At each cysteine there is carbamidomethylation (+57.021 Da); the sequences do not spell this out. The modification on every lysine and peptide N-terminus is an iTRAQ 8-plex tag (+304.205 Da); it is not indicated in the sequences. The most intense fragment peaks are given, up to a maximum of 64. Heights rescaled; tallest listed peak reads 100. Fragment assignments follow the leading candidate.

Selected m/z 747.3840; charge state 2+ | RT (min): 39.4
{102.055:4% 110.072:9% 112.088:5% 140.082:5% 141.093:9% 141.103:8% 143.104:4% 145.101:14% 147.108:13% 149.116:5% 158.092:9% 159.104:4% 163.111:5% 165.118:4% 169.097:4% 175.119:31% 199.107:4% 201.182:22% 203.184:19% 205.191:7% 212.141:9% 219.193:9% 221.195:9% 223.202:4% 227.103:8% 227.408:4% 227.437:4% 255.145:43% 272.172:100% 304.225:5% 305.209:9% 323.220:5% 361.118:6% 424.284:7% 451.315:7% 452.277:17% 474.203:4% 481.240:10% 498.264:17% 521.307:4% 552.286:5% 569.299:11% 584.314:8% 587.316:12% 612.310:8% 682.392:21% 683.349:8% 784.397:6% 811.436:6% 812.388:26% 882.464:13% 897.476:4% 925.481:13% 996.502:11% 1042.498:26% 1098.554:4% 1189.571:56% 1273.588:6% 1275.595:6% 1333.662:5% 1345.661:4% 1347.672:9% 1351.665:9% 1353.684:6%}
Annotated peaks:
- y1 +R, 175.119
- y2 +P, 272.172
- y4 +PE, 498.264
- y5 +A, 569.299
- y6 +L, 682.392
- y7 +E, 811.436
- y8 +A, 882.464
- y9 +C, 1042.498
- b1 +F, 452.277
- b2 +C, 612.310
- b3 +A, 683.349
- b4 +E, 812.388
- b5 +L, 925.481
- b6 +A, 996.502
- y1-NH3, 158.092
- y2-NH3, 255.145
- y4-NH3, 481.240
- y5-NH3, 552.286
- a1, 424.284
- a2, 584.314
- a4, 784.397
- a5, 897.476
- internal-AP-CO, 141.103
- internal-AP, 169.097
- internal-PE-CO, 199.107
- internal-PE, 227.103
- internal-CAE, 361.118
- internal-CAEL, 474.203
- immonium E, 102.055
- immonium R-NH3, 112.088
Sequence: FCAELAPEPR
Assignment confidence: almost certain, 99%
Mods: only the fixed ones
Chemical formula: C59[13C]7H104N17[15N]O19S
Calculated mass: 1492.7651 Da
Source protein: UDP-N-acetylglucosamine pyrophosphorylase 1 like 1 (UAP1L1, A0A452EB22)
Residues whose order the peaks leave open: P7-E8

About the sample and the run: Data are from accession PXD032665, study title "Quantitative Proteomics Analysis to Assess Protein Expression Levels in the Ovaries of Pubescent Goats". The material is from Capra hircus. Recorded for this sample: strain: Anhui white goat; material: ovary; itraq mix: prepubertal and pubertal ovaries. For digestion, trypsin was used. Spectra were acquired on Q Exactive HF.